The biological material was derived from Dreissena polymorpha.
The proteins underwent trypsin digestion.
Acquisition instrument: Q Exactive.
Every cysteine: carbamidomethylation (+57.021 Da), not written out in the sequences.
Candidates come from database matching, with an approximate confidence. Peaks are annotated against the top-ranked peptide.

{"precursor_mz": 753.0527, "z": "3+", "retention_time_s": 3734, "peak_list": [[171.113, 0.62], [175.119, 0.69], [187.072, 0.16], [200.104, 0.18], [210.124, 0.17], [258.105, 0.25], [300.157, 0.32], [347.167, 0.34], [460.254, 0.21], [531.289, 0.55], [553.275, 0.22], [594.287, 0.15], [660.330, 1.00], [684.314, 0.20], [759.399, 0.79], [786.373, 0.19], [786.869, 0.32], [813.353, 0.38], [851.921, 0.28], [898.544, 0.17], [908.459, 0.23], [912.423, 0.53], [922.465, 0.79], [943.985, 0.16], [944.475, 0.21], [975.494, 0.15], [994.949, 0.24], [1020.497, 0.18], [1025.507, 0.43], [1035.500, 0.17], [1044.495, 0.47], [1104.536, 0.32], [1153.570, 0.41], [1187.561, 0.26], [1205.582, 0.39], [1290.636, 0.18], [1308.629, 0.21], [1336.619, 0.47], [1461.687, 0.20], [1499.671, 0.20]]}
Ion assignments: y1 (175.119) | b2 (171.113) | y7 (912.423) | y8 (1025.507) | y9 (1153.570) | y6 (813.353) | y13-NH3++ (786.869) | b3 (300.157) | y14++ (851.921) | y15++ (908.459) | y4 (553.275) | y12 (1461.687) | y5 (684.314) | y13-H2O++ (786.373) | y10 (1290.636) | y18-NH3++ (1035.500) | int. GE (187.072) | y16++ (943.985)
Call: LGEAALLQGNHQIVEMSYQR - secure
Modifications: none
Matched intensity: 42%
Bond coverage: 14 of 19
Probably co-isolated: AVVQYREEETMYVEALGDR, 3+, precursor 753.36. Ions: y3 (347.167) | y4 (460.254) | y5 (531.289) | y6 (660.330) | y7 (759.399) | y8 (922.465) | b8 (975.494) | b9 (1104.536) | b10 (1205.582) | b11 (1336.619)